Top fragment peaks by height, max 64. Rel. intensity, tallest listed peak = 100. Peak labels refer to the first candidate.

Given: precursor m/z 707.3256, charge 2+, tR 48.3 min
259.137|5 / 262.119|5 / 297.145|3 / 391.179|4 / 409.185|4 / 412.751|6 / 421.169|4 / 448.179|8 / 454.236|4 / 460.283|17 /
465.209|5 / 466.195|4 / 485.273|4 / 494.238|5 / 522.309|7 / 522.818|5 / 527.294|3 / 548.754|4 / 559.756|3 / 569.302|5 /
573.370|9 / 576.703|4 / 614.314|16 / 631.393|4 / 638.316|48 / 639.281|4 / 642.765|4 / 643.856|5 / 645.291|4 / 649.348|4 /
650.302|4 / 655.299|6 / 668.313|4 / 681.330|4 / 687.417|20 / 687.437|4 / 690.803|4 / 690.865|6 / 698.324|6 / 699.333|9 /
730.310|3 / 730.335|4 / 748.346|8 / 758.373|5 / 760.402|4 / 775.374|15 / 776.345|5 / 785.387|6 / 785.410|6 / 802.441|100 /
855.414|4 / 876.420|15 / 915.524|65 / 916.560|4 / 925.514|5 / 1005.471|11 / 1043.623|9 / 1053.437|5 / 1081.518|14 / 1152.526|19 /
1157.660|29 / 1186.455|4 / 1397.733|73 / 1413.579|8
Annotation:
mz,ion
454.236,y4
638.316,y6
775.374,y7
876.420,y8
1005.471,y9
1152.526,y10
650.302,y11 2+
262.119,b2
409.185,b3
639.281,b5
776.345,b6
494.238,y9-H2O 2+
391.179,b3-H2O
748.346,a6
698.324,precursor-H2O 2+
465.209,internal ETHP
Shortlist:
* NFFETHPSYGSK - firm
Mods: none
Molecular formula: C65H88N16O20
Calculated mass: 1412.6361 Da
Matched intensity: 24%
Bonds covered: 7 of 11
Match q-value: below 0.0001
From protein: Vacuolar protein sorting-associated protein 1 (vps1, Q9URZ5)
Position in protein: 274-285
Residues the ladder does not order: P7-S8, Y9-K12

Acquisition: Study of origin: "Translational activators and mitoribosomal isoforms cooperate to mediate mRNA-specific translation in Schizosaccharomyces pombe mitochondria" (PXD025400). Sample from Schizosaccharomyces pombe 927. Sample conditions: material: mitochondria; extract: anti-cMyc immunoprecipitate. enzyme=trypsin. Source instrument: timsTOF Pro.